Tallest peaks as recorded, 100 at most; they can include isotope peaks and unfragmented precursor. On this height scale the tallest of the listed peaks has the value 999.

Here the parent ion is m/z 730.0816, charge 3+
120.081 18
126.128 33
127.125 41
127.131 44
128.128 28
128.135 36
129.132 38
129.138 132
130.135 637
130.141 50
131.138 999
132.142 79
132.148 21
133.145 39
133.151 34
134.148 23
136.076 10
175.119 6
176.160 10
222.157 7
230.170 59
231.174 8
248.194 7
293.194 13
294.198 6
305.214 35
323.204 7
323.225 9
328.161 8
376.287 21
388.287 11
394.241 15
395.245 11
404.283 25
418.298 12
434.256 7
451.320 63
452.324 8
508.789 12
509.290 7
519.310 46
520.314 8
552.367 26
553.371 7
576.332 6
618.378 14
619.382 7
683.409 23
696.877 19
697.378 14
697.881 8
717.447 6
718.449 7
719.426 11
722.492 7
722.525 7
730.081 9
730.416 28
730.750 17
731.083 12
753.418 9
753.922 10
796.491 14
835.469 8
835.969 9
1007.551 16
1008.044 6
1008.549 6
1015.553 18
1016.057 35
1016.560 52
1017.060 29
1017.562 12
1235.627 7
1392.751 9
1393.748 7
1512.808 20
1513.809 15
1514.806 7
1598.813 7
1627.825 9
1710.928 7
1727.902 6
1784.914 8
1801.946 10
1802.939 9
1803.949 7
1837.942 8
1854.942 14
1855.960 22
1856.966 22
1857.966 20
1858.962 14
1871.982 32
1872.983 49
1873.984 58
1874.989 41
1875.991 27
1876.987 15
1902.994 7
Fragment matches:
| m/z | ion |
|---|---|
| 131.138 | reporter ion |
| 130.135 | reporter ion |
| 129.138 | reporter ion |
| 132.142 | reporter ion |
| 451.320 | y1 |
| 1016.560 | b7-NH3 |
| 130.141 | reporter ion |
| 519.310 | b2 |
| 127.131 | reporter ion |
| 127.125 | reporter ion |
| 133.145 | reporter ion |
| 129.132 | reporter ion |
| 128.135 | reporter ion |
| 305.214 | tag ion |
| 133.151 | reporter ion |
| 126.128 | reporter ion |
| 128.128 | reporter ion |
| 552.367 | y2 |
| 404.283 | b1 |
| 134.148 | reporter ion |
| 683.409 | y3 |
| 132.148 | reporter ion |
| 376.287 | a1 |
| 696.877 | b10++ |
| 618.378 | b3 |
| 697.378 | b10++ iso1 |
| 796.491 | y4 |
| 1017.562 | b7-NH3 iso1 |
| 508.789 | b7-NH3++ |
| 719.426 | b4 |
| 753.922 | b11++ iso1 |
| 1392.751 | b10 |
| 753.418 | b11++ |
| 835.969 | y12++ iso1 |
| 730.081 | p+++ |
| 835.469 | y12++ |
| 452.324 | y1 iso1 |
| 697.881 | b10++ iso2 |
| 520.314 | b2 iso1 |
| 553.371 | y2 iso1 |
| 509.290 | b7-NH3++ iso1 |
| 1393.748 | b10 iso1 |
| 619.382 | b3 iso1 |
Best hit: (tmtpro)-VDVTSRAVMEIMTK(tmtpro)
Chance of being right: 99%
Other contenders: -
PTMs: a TMTpro tag on the N-terminus and a TMTpro tag on K14
Calculated monoisotopic mass: 2187.2252 Da
Error: -1.0 ppm
Backbone bonds with an ion: 8 of 13
Protein: Endophilin-A1 (Sh3gl2, O35179)
Position in protein: 40-53
Taxon: Rattus norvegicus
Stretches of unproven order: S5-E10

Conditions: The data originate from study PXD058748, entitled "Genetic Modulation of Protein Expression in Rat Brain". The sample analysed here came from Rattus norvegicus. Sample conditions: material: whole brain. Protease used: trypsin. Data were collected with HCD fragmentation on Orbitrap Fusion.